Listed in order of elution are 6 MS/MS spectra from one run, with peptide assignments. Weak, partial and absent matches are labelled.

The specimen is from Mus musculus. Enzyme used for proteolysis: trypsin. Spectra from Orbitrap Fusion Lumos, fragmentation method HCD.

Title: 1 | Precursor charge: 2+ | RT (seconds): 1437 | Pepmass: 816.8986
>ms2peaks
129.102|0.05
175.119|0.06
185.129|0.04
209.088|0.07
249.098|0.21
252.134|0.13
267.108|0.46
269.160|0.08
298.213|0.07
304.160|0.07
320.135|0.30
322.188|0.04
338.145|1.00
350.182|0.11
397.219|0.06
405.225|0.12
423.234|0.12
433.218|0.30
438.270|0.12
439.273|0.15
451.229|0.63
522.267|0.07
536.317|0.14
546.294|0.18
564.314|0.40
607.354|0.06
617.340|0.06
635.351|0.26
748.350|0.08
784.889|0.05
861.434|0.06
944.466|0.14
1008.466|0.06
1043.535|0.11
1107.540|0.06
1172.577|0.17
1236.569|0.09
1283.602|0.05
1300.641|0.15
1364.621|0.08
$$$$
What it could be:
1. (+26.02)-NKQEVM(+15.99)ISDLEER	80%
Ion assignments:
* 175.12 = y1
* 252.13 = b2-NH3
* 269.16 = b2
* 304.16 = y2
* 397.22 = b3
* 546.29 = y4
* 748.35 = y6
* 861.43 = y7
* 944.47 = y8-CH4SO
* 1008.47 = y8
* 1043.54 = y9-CH4SO
* 1107.54 = y9
* 1172.58 = y10-CH4SO
* 1236.57 = y10
* 1300.64 = y11-CH4SO
* 1364.62 = y11

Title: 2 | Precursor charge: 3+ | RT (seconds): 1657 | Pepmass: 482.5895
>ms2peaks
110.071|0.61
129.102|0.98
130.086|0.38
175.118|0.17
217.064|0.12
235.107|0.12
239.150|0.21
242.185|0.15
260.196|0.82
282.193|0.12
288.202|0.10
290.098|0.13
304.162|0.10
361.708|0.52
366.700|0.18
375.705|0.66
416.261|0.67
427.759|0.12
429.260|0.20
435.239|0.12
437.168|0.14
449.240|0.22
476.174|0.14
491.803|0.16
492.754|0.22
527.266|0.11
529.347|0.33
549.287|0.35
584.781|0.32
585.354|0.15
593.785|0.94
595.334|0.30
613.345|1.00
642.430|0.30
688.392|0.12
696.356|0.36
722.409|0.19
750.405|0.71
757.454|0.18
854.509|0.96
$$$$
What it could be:
1. (+26.02)-VRFPSHFSSDLK	85%
Modified residues: an acetaldehyde adduct on the N-terminus; Backbone bonds with an ion: 7 of 11; Stretches of unproven order: V1-R2, P4-S5, S9-D10, L11-K12
Ion assignments:
* 110.07 = imm H
* 129.10 = y1-H2O
* 130.09 = y1-NH3
* 235.11 = internal FS
* 242.19 = y2-H2O
* 260.20 = y2
* 282.19 = b2
* 290.10 = internal SSD
* 366.70 = b6-H2O^2+
* 375.71 = b6^2+
* 429.26 = b3
* 437.17 = internal FSSD
* 449.24 = b7^2+
* 492.75 = b8^2+
* 527.27 = b9-H2O^2+
* 549.29 = y5
* 584.78 = b10-H2O^2+
* 585.35 = a5
* 593.79 = b10^2+
* 595.33 = b5-H2O
* 613.35 = b5
* 696.36 = y6
* 722.41 = a6
* 750.41 = b6

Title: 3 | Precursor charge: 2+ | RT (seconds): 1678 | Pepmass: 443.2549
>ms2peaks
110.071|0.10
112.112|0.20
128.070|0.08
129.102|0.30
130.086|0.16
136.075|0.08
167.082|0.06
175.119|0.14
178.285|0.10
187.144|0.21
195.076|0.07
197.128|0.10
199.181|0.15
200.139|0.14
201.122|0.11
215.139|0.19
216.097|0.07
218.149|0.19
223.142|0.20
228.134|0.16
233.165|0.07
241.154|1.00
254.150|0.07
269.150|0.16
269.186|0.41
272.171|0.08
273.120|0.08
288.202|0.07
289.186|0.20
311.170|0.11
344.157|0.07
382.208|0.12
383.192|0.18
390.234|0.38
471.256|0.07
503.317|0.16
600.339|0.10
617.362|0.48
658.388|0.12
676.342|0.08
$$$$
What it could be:
1. (+26.02)-ELNITAAK	90%
Modified residues: an acetaldehyde adduct on the N-terminus; Backbone bonds with an ion: 5 of 7; Protein's organism: Mus musculus; Stretches of unproven order: E1-L2, A7-K8
Ion assignments:
* 128.07 = a1
* 129.10 = y1-H2O
* 130.09 = y1-NH3
* 187.14 = internal IT-CO
* 197.13 = internal IT-H2O
* 200.14 = y2-H2O
* 201.12 = y2-NH3
* 215.14 = internal IT
* 218.15 = y2
* 228.13 = internal LN
* 241.15 = a2
* 269.15 = b2
* 289.19 = y3
* 383.19 = b3
* 390.23 = y4
* 503.32 = y5
* 600.34 = y6-NH3
* 617.36 = y6

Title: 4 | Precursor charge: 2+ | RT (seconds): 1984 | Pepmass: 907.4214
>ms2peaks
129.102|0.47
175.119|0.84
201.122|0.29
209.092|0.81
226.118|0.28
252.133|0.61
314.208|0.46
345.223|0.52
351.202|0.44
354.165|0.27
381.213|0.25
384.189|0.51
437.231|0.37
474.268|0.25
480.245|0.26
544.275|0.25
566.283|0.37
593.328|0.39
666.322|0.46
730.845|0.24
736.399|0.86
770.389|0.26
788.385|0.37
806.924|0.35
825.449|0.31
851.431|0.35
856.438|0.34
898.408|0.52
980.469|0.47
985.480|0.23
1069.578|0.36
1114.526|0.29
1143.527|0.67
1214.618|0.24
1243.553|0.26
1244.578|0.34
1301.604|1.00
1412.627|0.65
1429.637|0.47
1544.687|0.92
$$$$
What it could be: no reliable match

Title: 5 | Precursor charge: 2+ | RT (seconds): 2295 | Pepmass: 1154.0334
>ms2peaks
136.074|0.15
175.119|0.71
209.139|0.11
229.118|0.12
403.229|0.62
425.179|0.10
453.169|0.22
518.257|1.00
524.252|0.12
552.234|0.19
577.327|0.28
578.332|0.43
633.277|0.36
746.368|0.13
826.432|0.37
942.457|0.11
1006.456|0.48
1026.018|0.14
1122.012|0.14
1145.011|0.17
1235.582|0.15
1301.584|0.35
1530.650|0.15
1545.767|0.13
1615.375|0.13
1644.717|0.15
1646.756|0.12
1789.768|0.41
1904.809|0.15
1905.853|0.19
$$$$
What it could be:
1. SREYQLNDSAAYYLN(+0.98)DLDR	90%
Modified residues: deamidation on N15; Backbone bonds with an ion: 8 of 18; Protein's organism: Mus musculus; Stretches of unproven order: S1-L6, N7-D8, S9-A11, L17-D18
Ion assignments:
* 136.07 = imm Y
* 175.12 = y1
* 229.12 = internal LN(+0.98)
* 403.23 = y3
* 518.26 = y4
* 633.28 = y5
* 746.37 = y6
* 1006.46 = b8
* 1145.01 = p-H2O^2+
* 1235.58 = b11
* 1301.58 = y11
* 1530.65 = y13
* 1789.77 = b15
* 1904.81 = b16

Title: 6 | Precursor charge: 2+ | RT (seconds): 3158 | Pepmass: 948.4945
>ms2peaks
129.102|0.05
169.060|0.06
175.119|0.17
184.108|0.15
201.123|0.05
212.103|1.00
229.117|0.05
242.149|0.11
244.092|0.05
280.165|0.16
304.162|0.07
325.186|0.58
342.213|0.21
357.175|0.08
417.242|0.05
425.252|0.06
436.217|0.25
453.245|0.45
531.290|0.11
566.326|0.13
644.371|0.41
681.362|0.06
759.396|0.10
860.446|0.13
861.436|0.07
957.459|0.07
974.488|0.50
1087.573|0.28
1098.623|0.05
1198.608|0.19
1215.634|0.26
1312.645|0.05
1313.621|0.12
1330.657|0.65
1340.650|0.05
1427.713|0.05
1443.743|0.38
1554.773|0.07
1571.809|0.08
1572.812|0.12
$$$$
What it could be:
1. (+26.02)-ANLQIDQINTDLNLER	85%
Modified residues: an acetaldehyde adduct on the N-terminus; Backbone bonds with an ion: 14 of 15; Protein's organism: Mus musculus; Stretches of unproven order: A1-N2
Ion assignments:
* 175.12 = y1
* 184.11 = a2
* 201.12 = internal ID-CO
* 212.10 = b2
* 229.12 = internal ID
* 242.15 = internal LQ
* 244.09 = internal DQ
* 304.16 = y2
* 325.19 = b3
* 357.18 = internal QID
* 417.24 = y3
* 425.25 = a4
* 436.22 = b4-NH3
* 453.25 = b4
* 531.29 = y4
* 566.33 = b5
* 644.37 = y5
* 681.36 = b6
* 759.40 = y6
* 860.45 = y7
* 957.46 = y8-NH3
* 974.49 = y8
* 1087.57 = y9
* 1198.61 = y10-NH3
* 1215.63 = y10
* 1312.65 = y11-H2O
* 1313.62 = y11-NH3
* 1330.66 = y11
* 1443.74 = y12
* 1554.77 = y13-NH3
* 1571.81 = y13
* 1572.81 = y13 13C